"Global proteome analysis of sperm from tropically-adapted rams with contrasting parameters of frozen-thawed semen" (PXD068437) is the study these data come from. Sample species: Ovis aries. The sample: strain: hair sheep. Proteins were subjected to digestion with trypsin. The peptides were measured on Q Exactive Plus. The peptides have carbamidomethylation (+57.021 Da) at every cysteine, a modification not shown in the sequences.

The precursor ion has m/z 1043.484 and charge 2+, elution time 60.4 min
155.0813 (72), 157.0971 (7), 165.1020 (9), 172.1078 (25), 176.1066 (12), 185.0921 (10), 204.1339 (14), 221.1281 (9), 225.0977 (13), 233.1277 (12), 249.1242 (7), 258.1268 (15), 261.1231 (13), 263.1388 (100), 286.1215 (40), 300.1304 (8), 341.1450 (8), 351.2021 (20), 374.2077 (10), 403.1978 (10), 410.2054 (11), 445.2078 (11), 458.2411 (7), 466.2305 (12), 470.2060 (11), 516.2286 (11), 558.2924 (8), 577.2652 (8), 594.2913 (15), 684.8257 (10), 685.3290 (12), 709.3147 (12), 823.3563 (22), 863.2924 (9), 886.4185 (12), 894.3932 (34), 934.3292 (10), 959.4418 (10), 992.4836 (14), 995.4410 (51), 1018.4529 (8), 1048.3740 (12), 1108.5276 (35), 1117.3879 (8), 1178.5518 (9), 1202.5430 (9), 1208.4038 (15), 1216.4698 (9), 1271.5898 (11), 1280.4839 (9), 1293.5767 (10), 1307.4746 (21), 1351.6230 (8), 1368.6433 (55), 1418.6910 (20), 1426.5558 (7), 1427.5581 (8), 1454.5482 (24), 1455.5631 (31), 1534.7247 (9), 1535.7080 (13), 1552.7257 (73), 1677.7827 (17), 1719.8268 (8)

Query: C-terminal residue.
Lysine (K).

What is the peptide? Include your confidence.
#1 FTPGMPSPYLTANDQDFGK: very high, 99%

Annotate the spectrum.
y2 = 204.1339, a2 = 221.1281, b2 = 249.1242, int. PGM = 286.1215, y3 = 351.2021, int. PYL = 374.2077, b4 = 403.1978, int. PSPY = 445.2078, y4 = 466.2305, int. PGMPS = 470.2060, b5-H2O = 516.2286, int. PSPYL = 558.2924, y5-NH3 = 577.2652, y5 = 594.2913, y12++ = 684.8257, y12++ 13C = 685.3290, y6 = 709.3147, y7 = 823.3563, y8 = 894.3932, y9 = 995.4410, y10 = 1108.5276, y11 = 1271.5898, y12-NH3 = 1351.6230, y12 = 1368.6433, y14-H2O = 1534.7247, y14-NH3 = 1535.7080, y14 = 1552.7257
Probably mixed in: NGQPESEDKYGTTTSQLDADGSYFLYSR/3 at m/z 1043.80, with b3 = 300.1304, y8 = 992.4836, y10 = 1178.5518, y11 = 1293.5767